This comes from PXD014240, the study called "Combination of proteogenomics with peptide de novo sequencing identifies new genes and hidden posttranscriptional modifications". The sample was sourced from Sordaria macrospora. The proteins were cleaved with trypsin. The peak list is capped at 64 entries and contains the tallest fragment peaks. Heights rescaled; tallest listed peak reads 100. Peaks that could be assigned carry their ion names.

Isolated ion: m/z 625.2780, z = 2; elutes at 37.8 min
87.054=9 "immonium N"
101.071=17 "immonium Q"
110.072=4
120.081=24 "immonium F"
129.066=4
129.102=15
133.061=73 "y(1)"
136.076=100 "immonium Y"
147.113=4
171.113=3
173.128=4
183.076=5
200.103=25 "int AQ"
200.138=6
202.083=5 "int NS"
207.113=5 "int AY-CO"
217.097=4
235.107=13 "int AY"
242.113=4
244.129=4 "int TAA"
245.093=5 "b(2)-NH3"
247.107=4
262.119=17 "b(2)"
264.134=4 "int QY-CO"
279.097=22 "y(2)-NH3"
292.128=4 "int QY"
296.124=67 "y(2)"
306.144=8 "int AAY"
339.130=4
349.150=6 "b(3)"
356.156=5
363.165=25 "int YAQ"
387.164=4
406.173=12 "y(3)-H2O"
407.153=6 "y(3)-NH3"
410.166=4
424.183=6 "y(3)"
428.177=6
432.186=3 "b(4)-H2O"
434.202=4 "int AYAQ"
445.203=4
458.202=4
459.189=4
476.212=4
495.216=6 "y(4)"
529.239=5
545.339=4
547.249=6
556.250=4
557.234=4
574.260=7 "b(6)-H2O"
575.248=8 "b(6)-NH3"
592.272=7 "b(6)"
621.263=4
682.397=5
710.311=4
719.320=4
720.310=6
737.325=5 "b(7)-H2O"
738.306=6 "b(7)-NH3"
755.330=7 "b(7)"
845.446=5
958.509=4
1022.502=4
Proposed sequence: FNSTAAYAQYN - 0.99
Modifications: none | Molecular formula: C56H76N14O19 | Error: +0.3 ppm | Explained intensity: 77% | Source protein: 26S proteasome regulatory subunit 7 homolog (SMACR_00604, A0A8S8ZNW1) | Protein's organism: Sordaria macrospora | Neutral mass: 1248.541 Da